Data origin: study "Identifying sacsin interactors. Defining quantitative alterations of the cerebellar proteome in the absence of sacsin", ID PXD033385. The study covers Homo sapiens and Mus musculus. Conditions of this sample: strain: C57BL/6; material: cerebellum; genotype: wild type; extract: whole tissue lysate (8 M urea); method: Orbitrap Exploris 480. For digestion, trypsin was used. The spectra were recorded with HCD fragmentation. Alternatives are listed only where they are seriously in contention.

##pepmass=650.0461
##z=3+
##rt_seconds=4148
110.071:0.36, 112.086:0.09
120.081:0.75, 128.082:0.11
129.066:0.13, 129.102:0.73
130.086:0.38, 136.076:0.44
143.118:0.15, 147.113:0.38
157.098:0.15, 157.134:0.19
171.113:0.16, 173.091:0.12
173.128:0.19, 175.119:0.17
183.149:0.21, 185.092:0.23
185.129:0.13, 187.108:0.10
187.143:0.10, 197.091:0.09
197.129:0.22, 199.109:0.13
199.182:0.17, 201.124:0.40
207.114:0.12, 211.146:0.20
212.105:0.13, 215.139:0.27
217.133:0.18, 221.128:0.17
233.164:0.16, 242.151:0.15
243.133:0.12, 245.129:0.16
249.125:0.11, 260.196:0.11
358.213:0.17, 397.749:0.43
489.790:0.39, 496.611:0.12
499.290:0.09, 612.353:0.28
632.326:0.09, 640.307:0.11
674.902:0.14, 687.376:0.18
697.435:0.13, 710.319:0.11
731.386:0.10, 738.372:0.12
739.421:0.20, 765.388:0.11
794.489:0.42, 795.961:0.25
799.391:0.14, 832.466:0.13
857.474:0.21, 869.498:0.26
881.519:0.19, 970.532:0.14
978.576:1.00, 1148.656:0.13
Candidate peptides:
1. IPFLESLGLPSPPRTPVK [high]
Error: -1.5 ppm | Matched intensity: 68% | Protein: Anion exchange protein (Slc4a4, E9Q8N8) | Observed mass: 1947.116 Da | Order not fixed by the main ion series: L7-G8, P13-V17
Explained peaks:
m/z 147.113: y1 +K
m/z 697.435: y6
m/z 794.489: y7 +P
m/z 397.749: y7++
m/z 881.519: y8 +S
m/z 978.576: y9 +P
m/z 489.790: y9++
m/z 674.902: y13++
m/z 739.421: y14++ +E
m/z 795.961: y15++ +L
m/z 869.498: y16++ +F
m/z 612.353: y17+++ +P
m/z 211.146: b2 +IP
m/z 358.213: b3 +F
m/z 687.376: b6 +LES
m/z 857.474: b8 +LG
m/z 129.102: y1-H2O
m/z 130.086: y1-NH3
m/z 183.149: a2
m/z 143.118: internal-LG-CO
m/z 157.098: internal-PS-CO
m/z 171.113: internal-LG
m/z 173.128: internal-SL-CO
m/z 185.092: internal-PS
m/z 197.129: internal-PV
m/z 199.109: internal-TP
m/z 201.124: internal-SL
m/z 215.139: internal-LE-CO
m/z 217.133: internal-PF-CO
m/z 243.133: internal-LE
m/z 245.129: internal-PF
m/z 112.086: R-NH3 immonium
m/z 120.081: F immonium